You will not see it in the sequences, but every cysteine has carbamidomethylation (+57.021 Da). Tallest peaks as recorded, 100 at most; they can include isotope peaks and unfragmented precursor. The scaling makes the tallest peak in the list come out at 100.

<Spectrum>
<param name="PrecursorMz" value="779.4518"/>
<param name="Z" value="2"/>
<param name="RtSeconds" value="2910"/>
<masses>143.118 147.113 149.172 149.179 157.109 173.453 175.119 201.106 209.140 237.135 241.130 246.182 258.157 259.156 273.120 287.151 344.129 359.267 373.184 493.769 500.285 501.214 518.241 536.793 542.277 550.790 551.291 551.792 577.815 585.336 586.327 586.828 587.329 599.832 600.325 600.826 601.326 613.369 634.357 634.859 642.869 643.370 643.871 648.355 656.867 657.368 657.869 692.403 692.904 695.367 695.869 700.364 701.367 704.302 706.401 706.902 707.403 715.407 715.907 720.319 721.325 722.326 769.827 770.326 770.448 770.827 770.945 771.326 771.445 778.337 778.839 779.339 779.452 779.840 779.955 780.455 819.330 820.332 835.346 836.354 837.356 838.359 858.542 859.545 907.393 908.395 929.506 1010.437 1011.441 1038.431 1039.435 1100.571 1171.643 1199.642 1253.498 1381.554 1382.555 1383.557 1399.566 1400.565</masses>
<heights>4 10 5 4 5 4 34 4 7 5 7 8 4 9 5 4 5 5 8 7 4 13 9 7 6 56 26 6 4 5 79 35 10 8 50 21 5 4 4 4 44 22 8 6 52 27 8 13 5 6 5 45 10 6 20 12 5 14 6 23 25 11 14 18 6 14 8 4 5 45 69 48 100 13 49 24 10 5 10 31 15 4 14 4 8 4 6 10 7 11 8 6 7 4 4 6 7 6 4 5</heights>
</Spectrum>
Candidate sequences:
- TRDIVDSK(+14.02)GNVLVK (90%)
Modifications: methylation on K8 | Chemical formula: C67H120N20O22 | Intensity explained: 43% | Backbone bonds with an ion: 10 of 13 | Source protein: Autotransporter domain-containing protein (HMPREF0397_1624, D5REI9) | Protein positions: 375-388 | Organism: Fusobacterium nucleatum | Precursor neutral mass: 1556.889 Da
Labelled peaks:
y1 147.113
b2-NH3 241.130
y2 246.182
b2 258.157
y3 359.267
b3 373.184
b9++ 493.769
b10-NH3++ 542.277
b10++ 550.790
b10++ M+1 551.291
b10++ M+2 551.792
b5 585.336
b11++ 600.325
b11++ M+1 600.826
b11++ M+2 601.326
b12-NH3++ 648.355
b12++ 656.867
b12++ M+1 657.368
b12++ M+2 657.869
b6 700.364
b6 M+1 701.367
b13++ 706.401
b13++ M+1 706.902
b13++ M+2 707.403
parent-H2O++ 770.448
parent-NH3++ 770.945
parent-NH3++ M+1 771.445
parent++ 779.452
parent++ M+1 779.955
parent++ M+2 780.455
y8 858.542
y8 M+1 859.545
b8 929.506
b10 1100.571
a11 1171.643
b11 1199.642

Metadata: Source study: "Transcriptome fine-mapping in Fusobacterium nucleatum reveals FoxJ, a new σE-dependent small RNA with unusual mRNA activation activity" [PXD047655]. Taxonomy: Fusobacterium nucleatum subsp. nucleatum ATCC 23726. Sample details: strain: ATCC 23726; material: cells; genome: NZ_CP028109.1. Enzyme: trypsin. Acquired on Orbitrap Fusion with HCD.